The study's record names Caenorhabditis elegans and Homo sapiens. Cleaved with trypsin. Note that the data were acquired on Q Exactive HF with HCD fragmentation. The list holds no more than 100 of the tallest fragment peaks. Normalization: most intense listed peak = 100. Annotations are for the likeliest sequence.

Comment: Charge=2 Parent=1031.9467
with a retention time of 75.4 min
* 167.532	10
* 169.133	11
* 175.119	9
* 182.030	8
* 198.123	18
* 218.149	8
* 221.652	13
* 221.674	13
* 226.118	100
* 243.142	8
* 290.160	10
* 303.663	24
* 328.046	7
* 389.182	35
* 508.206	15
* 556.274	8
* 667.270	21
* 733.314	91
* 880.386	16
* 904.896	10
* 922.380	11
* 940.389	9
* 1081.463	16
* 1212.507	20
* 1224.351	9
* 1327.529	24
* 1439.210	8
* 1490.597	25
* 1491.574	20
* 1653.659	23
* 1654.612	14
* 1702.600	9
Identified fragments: 218.149 y2; 389.182 PQY internal; 556.274 b5-NH3; 667.270 PQYYD internal; 733.314 y6; 880.386 y7; 1081.463 y9; 1212.507 y10; 1327.529 y11; 1490.597 y12; 1653.659 y13
Peptide: IAPQYYDMSNFPQ(+0.98)C(+57.02)EAK, 0.65
Observed mass: 2061.879 Da